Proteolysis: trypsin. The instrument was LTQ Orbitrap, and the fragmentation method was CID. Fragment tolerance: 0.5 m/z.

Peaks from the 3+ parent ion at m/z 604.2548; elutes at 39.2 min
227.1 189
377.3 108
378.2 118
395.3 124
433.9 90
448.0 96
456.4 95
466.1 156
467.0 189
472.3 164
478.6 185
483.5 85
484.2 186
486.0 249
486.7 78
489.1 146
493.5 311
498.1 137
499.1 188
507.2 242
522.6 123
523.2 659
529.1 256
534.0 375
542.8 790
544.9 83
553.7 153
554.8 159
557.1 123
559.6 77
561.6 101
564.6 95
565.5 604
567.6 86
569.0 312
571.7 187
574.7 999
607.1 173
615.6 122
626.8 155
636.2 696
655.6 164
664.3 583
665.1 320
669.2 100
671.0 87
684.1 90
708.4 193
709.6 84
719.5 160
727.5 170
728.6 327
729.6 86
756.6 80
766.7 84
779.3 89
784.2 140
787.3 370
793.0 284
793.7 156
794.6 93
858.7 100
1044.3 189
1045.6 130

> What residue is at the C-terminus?
A, alanine.

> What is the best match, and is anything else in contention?
(pyro)-QDEGKGEEREADQEHA (confidence 99%)

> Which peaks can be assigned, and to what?
b15^3 574.7, y9^2 542.8, y11^2 636.2, b12^2 664.3, y13^2 or b13^2 728.6, y14^2 or b14^2 793.0, y14^3 or b14^3 529.1, b13^3 or y13^3 486.0, y2 or b2 227.1, y4 484.2, y8^2 478.6, b11^2 or y10^2 607.1